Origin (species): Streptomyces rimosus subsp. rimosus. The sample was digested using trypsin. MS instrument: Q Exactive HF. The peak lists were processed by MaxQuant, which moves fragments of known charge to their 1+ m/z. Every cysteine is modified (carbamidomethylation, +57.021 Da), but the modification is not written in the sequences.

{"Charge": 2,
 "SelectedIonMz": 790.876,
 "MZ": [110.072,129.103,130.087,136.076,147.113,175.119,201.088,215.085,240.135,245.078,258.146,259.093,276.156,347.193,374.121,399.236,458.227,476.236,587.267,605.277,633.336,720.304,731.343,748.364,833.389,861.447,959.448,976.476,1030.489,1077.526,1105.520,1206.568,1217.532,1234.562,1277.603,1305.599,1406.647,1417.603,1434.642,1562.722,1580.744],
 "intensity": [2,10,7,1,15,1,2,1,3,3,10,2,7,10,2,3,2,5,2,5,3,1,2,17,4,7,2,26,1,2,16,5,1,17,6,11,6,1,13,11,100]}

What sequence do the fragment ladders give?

From precursor m/z 790.876 and charge 2+, the neutral mass comes to 1579.737 Da.

y series (read from the C-terminus; start 19.018, water plus a proton):
y1 147.113: +128.095 = K
y2 276.156: +129.043 = E
y3 347.193: +71.037 = A
y4 476.236: +129.043 = E
y5 605.277: +129.041 = E
y6 720.304: +115.027 = D
y7 833.389: +113.085 = L/I
From the final y ion to the full peptide (MH+): 747.36 = a gap (residues unknown)

b series, reading in from the N-terminus, initial value a proton (1.007):
b 399.236: +398.229 = a gap (residues unknown)
b 633.336: +234.100 = perhaps A + Y, or F + S, or H + P (order unknown)
b 748.364: +115.028 = D
b 861.447: +113.083 = L/I
b 976.476: +115.029 = D
b 1105.520: +129.044 = E
b 1234.562: +129.042 = E
b 1305.599: +71.037 = A
b 1434.642: +129.043 = E
MH+ - H2O - last b ion: 128.09 = K

Sequence with mass gaps: [gap 398.229][gap 234.100]DLDEEAEK. Mass does not tell L from I, so L stands for either.

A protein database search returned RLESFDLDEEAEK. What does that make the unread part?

The gap of 398.229 is RLE, calculated 398.228.
The gap of 234.100 is SF, calculated 234.100.
The whole peptide comes to 1579.737 Da, against 1579.737 measured.

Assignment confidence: 99%
Fragment annotation: 147.113 = y1; 276.156 = y2; 347.193 = y3; 476.236 = y4; 605.277 = y5; 720.304 = y6; 833.389 = y7; 399.236 = b3; 633.336 = b5; 748.364 = b6; 861.447 = b7; 976.476 = b8; 1105.520 = b9; 1234.562 = b10; 1305.599 = b11; 1434.642 = b12; 129.103 = y1-18; 130.087 = y1-17; 258.146 = y2-18; 458.227 = y4-18; 587.267 = y5-18; 1406.647 = y12-18; 731.343 = b6-17; 959.448 = b8-17; 1217.532 = b10-17; 1417.603 = b12-17; 1077.526 = a9; 1206.568 = a10; 1277.603 = a11; 1580.744 = p; 201.088 = internal-EA; 245.078 = internal-DE; 259.093 = internal-EE; 374.121 = internal-DEE